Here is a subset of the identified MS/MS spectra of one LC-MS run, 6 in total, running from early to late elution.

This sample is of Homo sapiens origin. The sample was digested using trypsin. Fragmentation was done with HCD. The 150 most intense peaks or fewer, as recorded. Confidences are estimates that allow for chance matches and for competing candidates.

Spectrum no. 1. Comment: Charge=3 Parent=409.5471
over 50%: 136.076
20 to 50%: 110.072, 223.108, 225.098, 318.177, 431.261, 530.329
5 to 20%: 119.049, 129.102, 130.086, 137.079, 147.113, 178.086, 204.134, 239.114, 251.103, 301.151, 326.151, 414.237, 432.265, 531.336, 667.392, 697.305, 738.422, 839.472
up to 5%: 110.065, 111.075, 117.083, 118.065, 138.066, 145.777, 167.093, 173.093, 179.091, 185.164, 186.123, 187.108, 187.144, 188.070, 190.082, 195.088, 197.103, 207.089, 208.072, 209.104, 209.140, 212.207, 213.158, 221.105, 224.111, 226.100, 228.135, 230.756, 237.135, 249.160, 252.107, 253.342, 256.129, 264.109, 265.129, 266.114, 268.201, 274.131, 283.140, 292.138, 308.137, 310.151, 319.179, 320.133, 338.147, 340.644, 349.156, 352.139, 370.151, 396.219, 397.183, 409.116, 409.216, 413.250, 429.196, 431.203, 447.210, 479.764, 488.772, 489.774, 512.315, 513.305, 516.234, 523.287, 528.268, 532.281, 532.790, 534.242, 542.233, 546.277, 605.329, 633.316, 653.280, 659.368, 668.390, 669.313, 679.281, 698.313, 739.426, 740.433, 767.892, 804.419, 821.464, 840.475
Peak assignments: 147.11 y(1) +K; 204.13 y(2) +G; 318.18 y(3) +N; 431.26 y(4) +L; 530.33 y(5) +V; 667.39 y(6) +H; 738.42 y(7) +A; 839.47 y(8) +T; 488.77 y(9)(2+) +H; 532.28 y(10)(2+) +S; 251.10 b(2) +YS; 697.31 b(6); 349.16 b(6)(2+); 129.10 y(1)-H2O; 130.09 y(1)-NH3; 186.12 y(2)-H2O; 187.11 y(2)-NH3; 301.15 y(3)-NH3; 413.25 y(4)-H2O; 414.24 y(4)-NH3; 513.31 y(5)-NH3; 821.46 y(8)-H2O; 479.76 y(9)-H2O(2+); 370.15 b(3)-H2O; 542.23 b(5)-H2O; 223.11 a(2); 669.31 a(6); 173.09 int. TA; 185.16 int. VL-CO; 197.10 int. SH-CO; 207.09 int. SH-H2O; 209.10 int. AH; 209.14 int. HV-CO; 213.16 int. VL; 221.11 int. HT-H2O; 225.10 int. SH; 228.14 int. LN; 237.14 int. HV; 239.11 int. HT; 292.14 int. HTA-H2O; 310.15 int. HTA; 397.18 int. SHTA; 409.22 int. TAHV; 447.21 int. HTAH; 110.07 immonium H; 136.08 immonium Y; 111.08 immonium H iso1; 137.08 immonium Y iso1; 224.11 a(2) iso1; 226.10 int. SH iso1; 252.11 b(2) iso1; 319.18 y(3) iso1; 432.27 y(4) iso1; 531.34 y(5) iso1; 668.39 y(6) iso1; 698.31 b(6) iso1; 739.43 y(7) iso1; 740.43 y(7) iso2; 840.48 y(8) iso1
Match: YSHTAHVLNGK
Assignment confidence: near certain
Mods: none; Intensity explained: 83%; Species: Homo sapiens; Observed mass: 1225.619 Da; Order taken from the database: none

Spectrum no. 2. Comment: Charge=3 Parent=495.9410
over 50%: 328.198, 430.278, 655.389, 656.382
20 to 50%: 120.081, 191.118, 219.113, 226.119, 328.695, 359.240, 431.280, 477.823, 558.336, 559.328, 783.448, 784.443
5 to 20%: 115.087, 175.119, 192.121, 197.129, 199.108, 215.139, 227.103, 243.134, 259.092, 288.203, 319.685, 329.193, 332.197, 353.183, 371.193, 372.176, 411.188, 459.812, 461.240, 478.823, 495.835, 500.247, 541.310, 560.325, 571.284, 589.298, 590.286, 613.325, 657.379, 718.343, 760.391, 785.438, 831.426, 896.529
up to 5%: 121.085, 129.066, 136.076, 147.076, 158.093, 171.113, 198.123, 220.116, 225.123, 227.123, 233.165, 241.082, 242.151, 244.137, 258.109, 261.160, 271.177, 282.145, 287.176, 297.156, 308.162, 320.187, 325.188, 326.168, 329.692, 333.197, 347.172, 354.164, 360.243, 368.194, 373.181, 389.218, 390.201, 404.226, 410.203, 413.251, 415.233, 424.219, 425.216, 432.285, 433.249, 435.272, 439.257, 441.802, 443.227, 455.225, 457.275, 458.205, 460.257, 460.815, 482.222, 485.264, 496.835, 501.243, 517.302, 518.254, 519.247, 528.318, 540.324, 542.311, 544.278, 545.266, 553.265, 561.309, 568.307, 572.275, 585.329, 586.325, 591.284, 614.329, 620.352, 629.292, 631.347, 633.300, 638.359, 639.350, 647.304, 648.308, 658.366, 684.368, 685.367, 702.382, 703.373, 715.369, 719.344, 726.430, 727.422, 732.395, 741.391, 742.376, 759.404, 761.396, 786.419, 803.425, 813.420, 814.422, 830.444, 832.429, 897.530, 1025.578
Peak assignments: 175.12 y(1) +R; 288.20 y(2) +L; 359.24 y(3) +A; 430.28 y(4) +A; 558.34 y(5) +Q; 655.39 y(6) +P; 328.20 y(6)(2+); 726.43 y(7) +A; 783.45 y(8) +G; 896.53 y(9) +I; 1025.58 y(10) +Q(+0.98); 219.11 b(2) +AF; 332.20 b(3) +L; 461.24 b(4) +E; 590.29 b(5) +Q(+0.98); 703.37 b(6) +I; 760.39 b(7) +G; 831.43 b(8) +A; 158.09 y(1)-NH3; 271.18 y(2)-NH3; 413.25 y(4)-NH3; 541.31 y(5)-NH3; 638.36 y(6)-NH3; 319.69 y(6)-NH3(2+); 443.23 b(4)-H2O; 572.28 b(5)-H2O; 742.38 b(7)-H2O; 813.42 b(8)-H2O; 191.12 a(2); 732.40 a(7); 803.43 a(8); 129.07 int. GA; 171.11 int. IG; 198.12 int. PQ-CO; 215.14 int. LE-CO; 225.12 int. LE-H2O; 226.12 int. PQ; 233.17 int. FL-CO; 241.08 int. EQ(+0.98)-H2O; 242.15 int. IGA; 243.13 int. LE; 259.09 int. EQ(+0.98); 261.16 int. FL; 297.16 int. APQ; 354.16 int. LEQ(+0.98)-H2O; 368.19 int. APQA; 371.19 int. Q(+0.98)IGA; 372.18 int. LEQ(+0.98); 390.20 int. FLE; 485.26 int. LEQ(+0.98)I; 519.25 int. FLEQ(+0.98); 120.08 immonium F; 121.09 immonium F iso1; 192.12 a(2) iso1; 220.12 b(2) iso1; 227.12 int. PQ iso1; 244.14 int. LE iso1; 320.19 y(6)-NH3(2+) iso1; 333.20 b(3) iso1; 360.24 y(3) iso1; 373.18 int. LEQ(+0.98) iso1; 431.28 y(4) iso1; 432.29 y(4) iso2; 542.31 y(5)-NH3 iso1; 591.28 b(5) iso1; 761.40 b(7) iso1; 814.42 b(8)-H2O iso1; 832.43 b(8) iso1; 897.53 y(9) iso1
Match: AFLEQ(+0.98)IGAPQAALR
Assignment confidence: near certain
Mods: deamidation on Q5; Intensity explained: 63%; Species: Homo sapiens; Observed mass: 1484.801 Da; Order taken from the database: A1-F2

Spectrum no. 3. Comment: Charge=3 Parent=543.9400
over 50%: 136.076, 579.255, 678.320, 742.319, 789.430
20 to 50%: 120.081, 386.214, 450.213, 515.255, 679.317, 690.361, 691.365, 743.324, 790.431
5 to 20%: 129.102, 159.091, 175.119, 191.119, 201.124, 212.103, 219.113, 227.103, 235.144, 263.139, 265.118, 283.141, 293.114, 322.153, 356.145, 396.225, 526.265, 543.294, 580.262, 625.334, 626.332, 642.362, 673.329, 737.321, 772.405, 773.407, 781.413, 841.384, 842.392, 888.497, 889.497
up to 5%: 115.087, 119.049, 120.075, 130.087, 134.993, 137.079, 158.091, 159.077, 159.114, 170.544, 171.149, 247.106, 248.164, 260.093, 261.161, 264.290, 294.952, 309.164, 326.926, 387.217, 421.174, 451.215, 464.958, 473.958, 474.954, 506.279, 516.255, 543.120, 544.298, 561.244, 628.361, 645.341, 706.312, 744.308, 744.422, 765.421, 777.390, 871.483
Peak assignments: 175.12 y(1) +R; 322.15 y(2) +M(+15.99); 450.21 y(3) +Q; 579.26 y(4) +E; 742.32 y(5) +Y; 841.38 y(6) +V; 690.36 b(6); 789.43 b(7) +V; 888.50 b(8) +V; 158.09 y(1)-NH3; 386.21 y(3)-CH4SO; 515.26 y(4)-CH4SO; 561.24 y(4)-H2O; 678.32 y(5)-CH4SO; 777.39 y(6)-CH4SO; 526.27 b(5)-NH3; 673.33 b(6)-NH3; 772.41 b(7)-NH3; 212.10 int. PN; 235.14 int. VY-CO; 261.16 int. LF; 263.14 int. VY; 265.12 int. YE-CO; 283.14 int. PNA; 293.11 int. YE; 396.23 int. PNAL; 421.17 int. YEQ; 543.29 int. PNALF; 642.36 int. PNALFV; 120.08 immonium F; 136.08 immonium Y; 137.08 immonium Y iso1; 387.22 y(3)-CH4SO iso1; 451.22 y(3) iso1; 516.26 y(4)-CH4SO iso1; 544.30 int. PNALF iso1; 580.26 y(4) iso1; 679.32 y(5)-CH4SO iso1; 691.37 b(6) iso1; 743.32 y(5) iso1; 773.41 b(7)-NH3 iso1; 790.43 b(7) iso1; 842.39 y(6) iso1; 889.50 b(8) iso1
Match: FPNALFVVYEQM(+15.99)R
Assignment confidence: near certain
Mods: oxidation on M12; Intensity explained: 83%; Species: Homo sapiens; Observed mass: 1628.798 Da; Order taken from the database: F1-F6

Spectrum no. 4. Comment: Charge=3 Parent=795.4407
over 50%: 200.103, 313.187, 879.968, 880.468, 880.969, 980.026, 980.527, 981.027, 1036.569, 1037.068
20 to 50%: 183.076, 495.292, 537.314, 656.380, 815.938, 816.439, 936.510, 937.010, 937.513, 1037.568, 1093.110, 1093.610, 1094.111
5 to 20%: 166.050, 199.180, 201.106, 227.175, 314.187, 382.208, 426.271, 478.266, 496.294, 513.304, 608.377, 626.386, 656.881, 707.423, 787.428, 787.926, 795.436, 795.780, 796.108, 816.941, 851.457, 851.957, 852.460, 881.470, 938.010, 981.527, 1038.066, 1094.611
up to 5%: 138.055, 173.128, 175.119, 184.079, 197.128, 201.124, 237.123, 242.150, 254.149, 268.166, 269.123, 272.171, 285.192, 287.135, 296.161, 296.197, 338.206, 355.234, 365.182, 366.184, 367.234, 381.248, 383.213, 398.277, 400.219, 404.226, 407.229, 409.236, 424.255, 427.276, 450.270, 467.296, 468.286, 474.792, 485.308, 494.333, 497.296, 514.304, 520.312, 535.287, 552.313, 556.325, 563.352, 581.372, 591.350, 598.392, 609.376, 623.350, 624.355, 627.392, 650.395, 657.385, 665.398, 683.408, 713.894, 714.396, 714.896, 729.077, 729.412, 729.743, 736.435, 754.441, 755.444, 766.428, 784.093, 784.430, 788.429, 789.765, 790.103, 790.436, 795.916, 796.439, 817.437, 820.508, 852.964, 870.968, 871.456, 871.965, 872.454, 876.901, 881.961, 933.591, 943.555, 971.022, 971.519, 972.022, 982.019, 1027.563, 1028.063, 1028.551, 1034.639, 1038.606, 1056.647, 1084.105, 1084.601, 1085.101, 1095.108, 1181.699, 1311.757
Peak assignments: 175.12 y(1) +R; 404.23 y(4) +TAG; 474.79 y(8)(2+); 556.33 y(9)(2+) +Y; 1311.76 y(11) +SL; 656.38 y(11)(2+); 713.89 y(12)(2+) +D; 787.43 y(13)(2+) +F; 815.94 y(14)(2+) +G; 851.46 y(15)(2+) +A; 879.97 y(16)(2+) +G; 936.51 y(17)(2+) +L; 980.03 y(18)(2+) +S; 1036.57 y(19)(2+) +L; 1093.11 y(20)(2+) +I; 729.08 y(20)(3+); 200.10 b(2) +AQ; 313.19 b(3) +I; 426.27 b(4) +L; 513.30 b(5) +S; 626.39 b(6) +L; 683.41 b(7) +G; 754.44 b(8) +A; 870.97 y(16)-H2O(2+); 871.46 y(16)-NH3(2+); 971.02 y(18)-H2O(2+); 1027.56 y(19)-H2O(2+); 1084.11 y(20)-H2O(2+); 1084.60 y(20)-NH3(2+); 183.08 b(2)-NH3; 296.16 b(3)-NH3; 495.29 b(5)-H2O; 608.38 b(6)-H2O; 665.40 b(7)-H2O; 736.44 b(8)-H2O; 285.19 a(3); 398.28 a(4); 485.31 a(5); 598.39 a(6); 789.77 p-NH3(3+); 795.44 p(3+); 173.13 int. LS-CO; 199.18 int. IL-CO; 201.12 int. LS; 227.18 int. IL; 242.15 int. QI; 355.23 int. QIL; 184.08 b(2)-NH3 iso1; 201.11 b(2) iso1; 314.19 b(3) iso1; 427.28 b(4) iso1; 496.29 b(5)-H2O iso1; 497.30 b(5)-H2O iso2; 514.30 b(5) iso1; 609.38 b(6)-H2O iso1; 627.39 b(6) iso1; 656.88 y(11)(2+) iso1; 657.39 y(11)(2+) iso2; 714.40 y(12)(2+) iso1; 714.90 y(12)(2+) iso2; 729.41 y(20)(3+) iso1; 729.74 y(20)(3+) iso2; 755.44 b(8) iso1; 787.93 y(13)(2+) iso1; 788.43 y(13)(2+) iso2; 790.10 p-NH3(3+) iso1; 790.44 p-NH3(3+) iso2; 816.44 y(14)(2+) iso1; 816.94 y(14)(2+) iso2; 817.44 y(14)(2+) iso3; 851.96 y(15)(2+) iso1; 852.46 y(15)(2+) iso2; 852.96 y(15)(2+) iso3; 871.97 y(16)-NH3(2+) iso1; 880.47 y(16)(2+) iso1; 880.97 y(16)(2+) iso2; 881.47 y(16)(2+) iso3; 937.01 y(17)(2+) iso1; 937.51 y(17)(2+) iso2; 938.01 y(17)(2+) iso3; 971.52 y(18)-H2O(2+) iso1; 972.02 y(18)-H2O(2+) iso2; 980.53 y(18)(2+) iso1; 981.03 y(18)(2+) iso2; 981.53 y(18)(2+) iso3; 1028.06 y(19)-H2O(2+) iso1; 1037.07 y(19)(2+) iso1; 1037.57 y(19)(2+) iso2; 1038.07 y(19)(2+) iso3; 1085.10 y(20)-NH3(2+) iso1; 1093.61 y(20)(2+) iso1; 1094.11 y(20)(2+) iso2; 1094.61 y(20)(2+) iso3
Match: AQILSLGAGFDSLYFRLKTAGR
Assignment confidence: near certain
Mods: none; Intensity explained: 88%; Species: Homo sapiens; Observed mass: 2383.300 Da; Order taken from the database: A1-Q2, S12-L13, F15-K18, T19-G21

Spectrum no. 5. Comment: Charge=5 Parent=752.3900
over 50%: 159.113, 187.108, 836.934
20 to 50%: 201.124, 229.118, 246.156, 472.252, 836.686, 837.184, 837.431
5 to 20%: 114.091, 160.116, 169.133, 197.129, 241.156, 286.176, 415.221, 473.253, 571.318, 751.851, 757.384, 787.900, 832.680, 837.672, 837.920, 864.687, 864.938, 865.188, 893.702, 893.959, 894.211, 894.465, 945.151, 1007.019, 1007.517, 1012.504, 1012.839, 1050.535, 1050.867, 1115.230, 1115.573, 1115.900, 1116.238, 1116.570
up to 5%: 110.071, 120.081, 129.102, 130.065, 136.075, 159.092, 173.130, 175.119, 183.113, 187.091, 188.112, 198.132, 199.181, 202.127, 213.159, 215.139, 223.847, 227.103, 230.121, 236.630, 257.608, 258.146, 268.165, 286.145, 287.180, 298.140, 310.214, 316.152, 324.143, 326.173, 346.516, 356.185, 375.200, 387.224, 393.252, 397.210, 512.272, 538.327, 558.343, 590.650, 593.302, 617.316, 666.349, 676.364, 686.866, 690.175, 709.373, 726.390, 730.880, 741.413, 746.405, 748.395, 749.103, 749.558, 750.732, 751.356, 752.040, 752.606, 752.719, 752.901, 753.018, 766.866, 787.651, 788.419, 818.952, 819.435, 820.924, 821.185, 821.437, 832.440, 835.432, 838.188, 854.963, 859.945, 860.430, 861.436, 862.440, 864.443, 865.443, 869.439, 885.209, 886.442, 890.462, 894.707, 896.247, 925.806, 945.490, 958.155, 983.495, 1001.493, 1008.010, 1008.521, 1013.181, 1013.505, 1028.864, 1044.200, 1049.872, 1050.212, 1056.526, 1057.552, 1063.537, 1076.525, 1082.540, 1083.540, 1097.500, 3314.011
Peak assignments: 175.12 y(1) +R; 246.16 y(2) +A; 375.20 y(3) +E; 472.25 y(4) +P; 236.63 y(4)(2+); 571.32 y(5) +V; 757.38 y(7) +GE; 886.44 y(8) +E; 1082.54 y(10) +PV; 676.36 y(12)(2+) +RI; 818.95 y(14)(2+) +WV; 1007.02 y(18)(2+); 1049.87 y(27)(3+); 1115.23 y(29)(3+) +PV; 187.11 b(2) +SV; 286.18 b(3) +V; 415.22 b(4) +E; 512.27 b(5) +P; 958.16 b(25)(3+); 268.17 b(3)-H2O; 397.21 b(4)-H2O; 864.44 b(15)-H2O(2+); 159.11 a(2); 387.22 a(4); 169.13 int. PV-CO; 173.13 int. LS-CO; 183.11 int. LS-H2O; 197.13 int. PV; 201.12 int. LS; 213.16 int. VL; 227.10 int. EP; 229.12 int. VE; 258.15 int. VGT; 298.14 int. PEA; 310.21 int. PVL; 316.15 int. LSD; 324.14 int. WH; 326.17 int. VEP; 110.07 immonium H; 120.08 immonium F; 159.09 immonium W; 160.12 a(2) iso1; 188.11 b(2) iso1; 198.13 int. PV iso1; 202.13 int. LS iso1; 230.12 int. VE iso1; 287.18 b(3) iso1; 473.25 y(4) iso1; 1007.52 y(18)(2+) iso1; 1008.01 y(18)(2+) iso2; 1008.52 y(18)(2+) iso3; 1050.21 y(27)(3+) iso1; 1083.54 y(10) iso1; 1115.57 y(29)(3+) iso1; 1115.90 y(29)(3+) iso2; 1116.24 y(29)(3+) iso3
Match: SVVEPVLSDWHFLHVGTM(+15.99)AWVRIPVEGEVPEAR
Assignment confidence: very likely
Mods: oxidation on M18; Intensity explained: 51%; Species: Homo sapiens; Observed mass: 3756.914 Da; Order taken from the database: S1-V2, L7-V15, G16-A19, W20-V21, R22-I23, P24-V25, G27-E28

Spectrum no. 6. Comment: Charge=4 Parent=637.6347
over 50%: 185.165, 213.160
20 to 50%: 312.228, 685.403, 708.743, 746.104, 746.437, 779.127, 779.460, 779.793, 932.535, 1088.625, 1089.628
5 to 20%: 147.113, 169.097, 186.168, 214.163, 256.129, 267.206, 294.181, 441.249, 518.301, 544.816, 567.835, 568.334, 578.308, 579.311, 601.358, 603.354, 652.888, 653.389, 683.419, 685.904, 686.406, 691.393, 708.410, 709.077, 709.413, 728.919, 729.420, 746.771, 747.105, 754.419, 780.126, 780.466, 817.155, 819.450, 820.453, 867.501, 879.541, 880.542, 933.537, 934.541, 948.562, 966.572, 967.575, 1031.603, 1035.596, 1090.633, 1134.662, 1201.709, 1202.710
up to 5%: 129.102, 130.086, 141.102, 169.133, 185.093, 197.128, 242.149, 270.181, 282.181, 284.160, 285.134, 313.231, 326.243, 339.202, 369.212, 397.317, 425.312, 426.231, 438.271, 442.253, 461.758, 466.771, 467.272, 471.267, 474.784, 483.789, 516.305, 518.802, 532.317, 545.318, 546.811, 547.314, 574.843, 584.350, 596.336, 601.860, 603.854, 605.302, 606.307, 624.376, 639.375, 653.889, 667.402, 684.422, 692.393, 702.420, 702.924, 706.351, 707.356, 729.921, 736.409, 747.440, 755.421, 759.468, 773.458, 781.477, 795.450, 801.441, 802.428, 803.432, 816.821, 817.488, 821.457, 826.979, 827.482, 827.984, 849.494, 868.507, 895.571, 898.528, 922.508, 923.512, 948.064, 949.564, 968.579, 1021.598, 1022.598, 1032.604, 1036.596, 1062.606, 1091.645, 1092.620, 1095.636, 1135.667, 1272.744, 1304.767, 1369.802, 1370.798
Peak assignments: 147.11 y(1) +K; 294.18 y(2) +F; 441.25 y(3) +F; 578.31 y(4) +H; 691.39 y(5) +L; 819.45 y(6) +Q; 932.54 y(7) +L; 466.77 y(7)(2+); 1031.60 y(8) +V; 516.31 y(8)(2+); 1088.63 y(9) +G; 544.82 y(9)(2+); 1201.71 y(10) +L; 601.36 y(10)(2+); 1272.74 y(11) +A; 1369.80 y(12) +P; 685.40 y(12)(2+); 728.92 y(13)(2+) +S; 826.98 y(15)(2+) +PV; 708.41 y(20)(3+); 746.10 y(21)(3+) +L; 779.13 y(22)(3+) +V; 816.82 y(23)(3+) +L; 213.16 b(2) +VL; 312.23 b(3) +V; 425.31 b(4) +L; 895.57 b(9); 129.10 y(1)-H2O; 130.09 y(1)-NH3; 802.43 y(6)-NH3; 185.17 a(2); 397.32 a(4); 141.10 int. PA-CO; 169.10 int. PA; 169.13 int. PV-CO; 185.09 int. SP; 197.13 int. PV; 242.15 int. LQ; 256.13 int. SPA; 270.18 int. VLG; 282.18 int. PAL; 284.16 int. SPV; 285.13 int. HF; 326.24 int. LVL; 339.20 int. PALG; 369.21 int. SPAL; 438.27 int. PALGV; 186.17 a(2) iso1; 214.16 b(2) iso1; 313.23 b(3) iso1; 442.25 y(3) iso1; 467.27 y(7)(2+) iso1; 545.32 y(9)(2+) iso1; 579.31 y(4) iso1; 601.86 y(10)(2+) iso1; 685.90 y(12)(2+) iso1; 686.41 y(12)(2+) iso2; 692.39 y(5) iso1; 708.74 y(20)(3+) iso1; 709.08 y(20)(3+) iso2; 709.41 y(20)(3+) iso3; 729.42 y(13)(2+) iso1; 729.92 y(13)(2+) iso2; 746.44 y(21)(3+) iso1; 746.77 y(21)(3+) iso2; 747.11 y(21)(3+) iso3; 779.46 y(22)(3+) iso1; 779.79 y(22)(3+) iso2; 780.13 y(22)(3+) iso3; 803.43 y(6)-NH3 iso1; 817.16 y(23)(3+) iso1; 817.49 y(23)(3+) iso2; 820.45 y(6) iso1; 821.46 y(6) iso2; 827.48 y(15)(2+) iso1; 827.98 y(15)(2+) iso2; 933.54 y(7) iso1; 934.54 y(7) iso2; 1032.60 y(8) iso1; 1089.63 y(9) iso1; 1090.63 y(9) iso2; 1091.65 y(9) iso3; 1202.71 y(10) iso1; 1370.80 y(12) iso1
Match: VLVLGGRLSPVSPALGVLQLHFFK
Assignment confidence: near certain
Mods: none; Intensity explained: 77%; Species: Homo sapiens; Observed mass: 2546.510 Da; Order taken from the database: G5-S9, P10-V11